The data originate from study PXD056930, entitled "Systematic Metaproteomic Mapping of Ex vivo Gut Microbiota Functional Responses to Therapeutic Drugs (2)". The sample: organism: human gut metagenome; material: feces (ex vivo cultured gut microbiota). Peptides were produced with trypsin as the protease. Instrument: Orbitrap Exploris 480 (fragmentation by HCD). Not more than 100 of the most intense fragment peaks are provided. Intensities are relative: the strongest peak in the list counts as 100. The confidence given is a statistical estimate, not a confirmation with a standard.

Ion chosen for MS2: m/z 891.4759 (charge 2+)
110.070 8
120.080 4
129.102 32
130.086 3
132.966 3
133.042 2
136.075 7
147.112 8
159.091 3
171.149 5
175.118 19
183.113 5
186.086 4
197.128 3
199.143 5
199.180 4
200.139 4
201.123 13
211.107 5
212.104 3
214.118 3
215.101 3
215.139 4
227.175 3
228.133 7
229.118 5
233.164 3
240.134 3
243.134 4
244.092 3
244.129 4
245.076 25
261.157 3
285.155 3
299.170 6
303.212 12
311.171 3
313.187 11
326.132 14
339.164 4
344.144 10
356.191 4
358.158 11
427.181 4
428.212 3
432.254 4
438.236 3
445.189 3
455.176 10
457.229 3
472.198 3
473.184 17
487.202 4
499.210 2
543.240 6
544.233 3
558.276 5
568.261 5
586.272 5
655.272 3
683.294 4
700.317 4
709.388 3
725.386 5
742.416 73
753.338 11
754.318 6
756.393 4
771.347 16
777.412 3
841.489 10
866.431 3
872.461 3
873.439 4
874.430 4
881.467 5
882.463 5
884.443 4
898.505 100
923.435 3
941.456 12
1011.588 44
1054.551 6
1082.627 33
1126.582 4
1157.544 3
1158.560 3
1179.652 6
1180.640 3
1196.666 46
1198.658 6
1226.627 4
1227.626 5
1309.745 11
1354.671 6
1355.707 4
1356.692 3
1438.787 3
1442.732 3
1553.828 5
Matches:
1. EVDELNAIGVPNVEKR - very strong
Molecular formula: C76H128N22O27; Calculated mass: 1780.9319 Da; Precursor mass error: +3.0 ppm; Intensity explained: 73%; Cleavages seen: 12 of 15; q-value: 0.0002
Assignments:
m/z 175.118: y1+
m/z 186.086: internal-NA
m/z 197.128: internal-VP
m/z 200.139: internal-LN-CO
m/z 201.123: a2+
m/z 211.107: b2-H2O+
m/z 214.118: internal-NV
m/z 215.101: internal-VD
m/z 215.139: internal-EL-CO
m/z 228.133: internal-LN
m/z 229.118: b2+
m/z 243.134: internal-EL
m/z 245.076: internal-DE
m/z 299.170: internal-LNA
m/z 303.212: y2+
m/z 311.171: internal-VPN
m/z 326.132: b3-H2O+
m/z 344.144: b3+
m/z 356.191: internal-NAIG
m/z 358.158: internal-DEL
m/z 428.212: internal-ELNA
m/z 432.254: y3+
m/z 445.189: a4+
m/z 455.176: b4-H2O+
m/z 457.229: internal-VDEL
m/z 472.198: internal-DELN
m/z 473.184: b4+
m/z 558.276: a5+
m/z 568.261: b5-H2O+
m/z 586.272: b5+
m/z 700.317: b6+
m/z 725.386: y6-NH3+
m/z 742.416: y6+
m/z 753.338: b7-H2O+
m/z 754.318: b7-NH3+
m/z 771.347: b7+
m/z 777.412: y14++
m/z 841.489: y7+
m/z 866.431: b8-H2O+
m/z 882.463: precursor-H2O++
m/z 898.505: y8+
m/z 923.435: b9-H2O+
m/z 941.456: b9+
m/z 1011.588: y9+
m/z 1082.627: y10+
m/z 1179.652: y11-NH3+
m/z 1196.666: y11+
m/z 1309.745: y12+
m/z 1438.787: y13+
m/z 1553.828: y14+